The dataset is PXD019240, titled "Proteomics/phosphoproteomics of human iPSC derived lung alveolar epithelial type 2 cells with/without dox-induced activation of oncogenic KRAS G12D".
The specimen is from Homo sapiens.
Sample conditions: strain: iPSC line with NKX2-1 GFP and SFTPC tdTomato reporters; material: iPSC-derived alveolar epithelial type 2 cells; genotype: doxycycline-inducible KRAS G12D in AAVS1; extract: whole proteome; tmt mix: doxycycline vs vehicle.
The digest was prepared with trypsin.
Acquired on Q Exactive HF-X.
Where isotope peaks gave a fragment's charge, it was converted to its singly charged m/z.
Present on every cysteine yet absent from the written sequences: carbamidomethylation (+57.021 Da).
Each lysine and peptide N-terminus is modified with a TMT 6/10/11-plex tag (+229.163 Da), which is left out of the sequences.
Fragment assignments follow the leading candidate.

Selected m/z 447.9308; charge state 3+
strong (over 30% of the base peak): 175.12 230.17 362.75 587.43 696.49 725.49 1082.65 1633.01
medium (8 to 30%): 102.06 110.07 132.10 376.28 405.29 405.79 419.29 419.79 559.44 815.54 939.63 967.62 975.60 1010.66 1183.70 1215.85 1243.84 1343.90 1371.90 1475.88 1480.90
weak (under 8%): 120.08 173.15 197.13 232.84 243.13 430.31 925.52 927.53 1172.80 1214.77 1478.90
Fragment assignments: 132.10 = y1 +L, 587.43 = b1 +K, 362.75 = b2^2 +H, 419.29 = b3^2 +L, 243.13 = y2-H2O, 559.44 = a1, 696.49 = a2, 102.06 = imm(E), 110.07 = imm(H), 230.17 = cleaved tag, 419.79 = b3^2 13C
First choice: KHLEDEL (prob. 85%)
Modified residues: only the fixed ones; Monoisotopic mass: 1340.7706 Da; Precursor error: +0.0 ppm; Explained intensity: 38%; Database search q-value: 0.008; Protein match: Thioredoxin domain-containing protein 12 (TXNDC12, O95881); Position in protein: 166-172